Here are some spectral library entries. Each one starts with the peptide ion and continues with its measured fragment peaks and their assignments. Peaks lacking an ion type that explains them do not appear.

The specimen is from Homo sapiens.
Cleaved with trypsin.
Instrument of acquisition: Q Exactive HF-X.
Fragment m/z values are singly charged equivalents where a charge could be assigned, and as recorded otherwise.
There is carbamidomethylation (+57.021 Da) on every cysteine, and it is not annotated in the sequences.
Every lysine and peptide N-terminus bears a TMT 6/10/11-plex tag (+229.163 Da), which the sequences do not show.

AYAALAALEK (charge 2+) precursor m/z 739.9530
{136.075, 4} "immonium Y",{230.170, 100} "whole tag",{273.212, 23} "a1",
{301.207, 50} "b1",{376.275, 28} "y1",{464.270, 4} "b2",
{505.317, 2} "y2",{535.307, 5} "b3",{606.344, 7} "b4",
{618.402, 2} "y3",{689.439, 2} "y4",{719.428, 4} "b5",
{760.476, 4} "y5",{790.464, 4} "b6",{861.502, 3} "b7",
{873.561, 2} "y6",{944.596, 2} "y7",{1178.696, 2} "y9"
Conf.: confident

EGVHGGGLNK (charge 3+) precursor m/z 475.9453
{110.071, 74} "immonium H",{230.170, 100} "whole tag",{359.213, 4} "b1",
{376.276, 31} "y1",{388.241, 3} "a2",{416.234, 22} "b2",
{487.310, 23} "a3",{490.318, 25} "y2",{515.303, 59} "b3",
{603.402, 5} "y3",{624.366, 12} "a4",{652.361, 23} "b4",
{660.427, 9} "y4",{709.383, 13} "b5",{766.404, 17} "b6",
{774.467, 19} "y6",{823.425, 22} "b7",{911.525, 5} "y7"
Conf.: confident

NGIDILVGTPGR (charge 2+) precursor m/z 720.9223
{112.087, 5} "immonium R-NH3",{158.092, 6} "y1-NH3",{175.119, 22} "y1",
{230.170, 63} "whole tag",{286.140, 5} "internal GID",{312.167, 24} "y3-NH3",
{316.218, 4} "a1",{329.195, 23} "y3",{344.213, 10} "b1",
{401.234, 8} "b2",{486.324, 4} "a3",{487.262, 6} "y5",
{514.319, 5} "b3",{586.332, 4} "y6",{612.319, 3} "b4-NH3",
{629.346, 35} "b4",{711.917, 8} "parent-H2O²⁺",{712.412, 11} "parent-NH3²⁺",
{742.430, 17} "b5",{812.499, 22} "y8",{855.515, 19} "b6",
{927.524, 5} "y9",{954.583, 7} "b7",{1097.631, 7} "y11",
{1440.838, 100} "parent"
Conf.: confident